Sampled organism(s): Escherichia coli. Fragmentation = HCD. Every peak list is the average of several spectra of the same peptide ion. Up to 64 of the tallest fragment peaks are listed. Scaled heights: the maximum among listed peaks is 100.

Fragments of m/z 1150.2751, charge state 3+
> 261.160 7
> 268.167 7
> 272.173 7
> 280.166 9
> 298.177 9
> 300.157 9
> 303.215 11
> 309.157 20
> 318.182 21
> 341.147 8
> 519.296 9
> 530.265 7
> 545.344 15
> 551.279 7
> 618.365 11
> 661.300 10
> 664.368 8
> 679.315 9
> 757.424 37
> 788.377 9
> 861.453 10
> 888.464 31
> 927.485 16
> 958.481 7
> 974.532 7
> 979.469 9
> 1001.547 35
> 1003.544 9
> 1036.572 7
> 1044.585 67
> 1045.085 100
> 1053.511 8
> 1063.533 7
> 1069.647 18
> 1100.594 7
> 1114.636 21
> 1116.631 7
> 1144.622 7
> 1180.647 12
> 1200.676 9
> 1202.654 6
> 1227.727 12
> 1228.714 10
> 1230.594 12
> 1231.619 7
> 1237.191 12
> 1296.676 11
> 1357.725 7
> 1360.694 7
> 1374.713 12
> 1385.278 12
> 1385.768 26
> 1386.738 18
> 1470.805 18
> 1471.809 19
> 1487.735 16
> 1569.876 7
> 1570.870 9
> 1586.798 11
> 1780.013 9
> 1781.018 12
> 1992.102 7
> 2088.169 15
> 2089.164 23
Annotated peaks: 303.215 [y2], 545.344 [y4], 757.424 [y6], 888.464 [y7], 1001.547 [y8], 1114.636 [y9], 1227.727 [y10], 1470.805 [y12], 1569.876 [y13], 1780.013 [y15], 1992.102 [y17], 2089.164 [y18], 1045.085 [y18++], 1180.647 [y21++], 1237.191 [y22++], 1385.768 [y25++], 261.160 [b2], 318.182 [b3], 679.315 [b6], 1360.694 [b13], 1036.572 [y18-NH3++], 1100.594 [y19-H2O++], 661.300 [b6-H2O], 958.481 [b9-H2O], 1144.622 [p-NH3+++], 280.166 [internal PSI-H2O], 298.177 [internal PSI], 1228.714 [y10 iso1], 1471.809 [y12 iso1], 1570.870 [y13 iso1], 1781.018 [y15 iso1]
Rank 1: FIGMTEPSIIAAEPPN[+0.9840]PLVNELIIMPDIEKR - fair, 70%; or FIGMTEPSIIAAEPPNPLVN[+0.9840]ELIIMPDIEKR - speculative, 30%
Source protein: Pyrimidine/purine nucleotide 5'-monophosphate nucleosidase (ppnN, P0ADR8)
Protein positions: 211-241